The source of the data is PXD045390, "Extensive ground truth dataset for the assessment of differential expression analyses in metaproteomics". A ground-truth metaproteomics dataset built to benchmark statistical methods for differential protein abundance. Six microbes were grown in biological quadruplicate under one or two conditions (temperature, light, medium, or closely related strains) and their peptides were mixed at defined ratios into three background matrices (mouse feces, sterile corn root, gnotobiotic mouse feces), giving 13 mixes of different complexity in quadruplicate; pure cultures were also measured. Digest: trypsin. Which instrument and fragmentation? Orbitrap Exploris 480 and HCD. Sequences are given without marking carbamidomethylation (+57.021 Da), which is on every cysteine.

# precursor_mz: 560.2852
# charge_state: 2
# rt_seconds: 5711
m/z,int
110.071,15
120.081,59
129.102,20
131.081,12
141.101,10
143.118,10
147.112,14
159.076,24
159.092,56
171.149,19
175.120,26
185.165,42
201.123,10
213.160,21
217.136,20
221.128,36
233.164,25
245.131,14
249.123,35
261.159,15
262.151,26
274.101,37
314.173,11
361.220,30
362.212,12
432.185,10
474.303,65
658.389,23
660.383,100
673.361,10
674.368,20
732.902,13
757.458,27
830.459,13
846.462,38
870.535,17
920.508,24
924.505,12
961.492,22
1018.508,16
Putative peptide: TGDWWLVSR
How sure: confident, 99%
Modified residues: none
Elemental formula: C52H74N14O14
Monoisotopic mass: 1118.5509 Da
Mass error: +4.4 ppm
Intensity explained: 51%
Neutral mass: 1118.556 Da
Residues whose order the peaks leave open: none
Marked peaks: 131.08 is a2, 159.08 is b2, 159.09 is imm. W, 175.12 is y1, 185.17 is int LV-CO, 213.16 is int LV, 262.15 is y2, 274.10 is b3, 361.22 is y3, 474.30 is y4, 660.38 is y5, 846.46 is y6, 961.49 is y7, 1018.51 is y8